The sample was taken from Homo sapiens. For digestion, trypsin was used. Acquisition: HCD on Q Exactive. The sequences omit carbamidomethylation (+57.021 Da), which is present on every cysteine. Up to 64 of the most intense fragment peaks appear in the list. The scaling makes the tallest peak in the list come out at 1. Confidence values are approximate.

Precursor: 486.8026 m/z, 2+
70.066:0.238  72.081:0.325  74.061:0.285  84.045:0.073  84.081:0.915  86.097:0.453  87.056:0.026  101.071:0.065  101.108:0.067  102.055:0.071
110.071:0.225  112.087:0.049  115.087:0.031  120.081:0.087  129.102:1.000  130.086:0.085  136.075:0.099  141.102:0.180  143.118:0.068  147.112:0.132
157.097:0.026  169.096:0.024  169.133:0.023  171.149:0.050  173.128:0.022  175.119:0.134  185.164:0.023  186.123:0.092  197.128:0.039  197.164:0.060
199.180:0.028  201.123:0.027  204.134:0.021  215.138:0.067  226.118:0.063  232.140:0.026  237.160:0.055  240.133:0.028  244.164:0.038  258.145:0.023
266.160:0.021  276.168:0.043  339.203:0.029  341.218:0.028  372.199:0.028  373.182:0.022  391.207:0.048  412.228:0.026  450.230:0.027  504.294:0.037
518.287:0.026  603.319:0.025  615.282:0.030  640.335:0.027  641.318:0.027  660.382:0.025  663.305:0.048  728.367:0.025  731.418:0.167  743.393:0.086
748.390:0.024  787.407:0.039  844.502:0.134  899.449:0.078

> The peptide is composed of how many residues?
A total of 8 residues.

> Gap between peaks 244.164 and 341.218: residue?
The gap amounts to 97.054; the matching residue is proline (P) at residue mass 97.053.

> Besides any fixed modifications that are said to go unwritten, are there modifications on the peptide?
The answer is no.

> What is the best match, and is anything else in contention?
KLAYRPPK - 99%

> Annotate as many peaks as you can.
147.112	y1
244.164	y2
341.218	y3
660.382	y5
731.418	y6
844.502	y7
129.102	y1-18
130.086	y1-17
101.108	a1
391.207	int. AYR
504.294	int. LAYR
70.066	immonium P
84.081	immonium K-17
86.097	immonium L/I
112.087	immonium R-17
136.075	immonium Y

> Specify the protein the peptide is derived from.
Cytochrome c1, heme protein, mitochondrial (CYC1, P08574), residues 318 to 325.

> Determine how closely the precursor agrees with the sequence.
Theory gives m/z 486.8031; the error is then -1.0 ppm.

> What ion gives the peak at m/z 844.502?
m/z 844.502 corresponds to y7, i.e. the last 7 residues (LAYRPPK), charge 1+.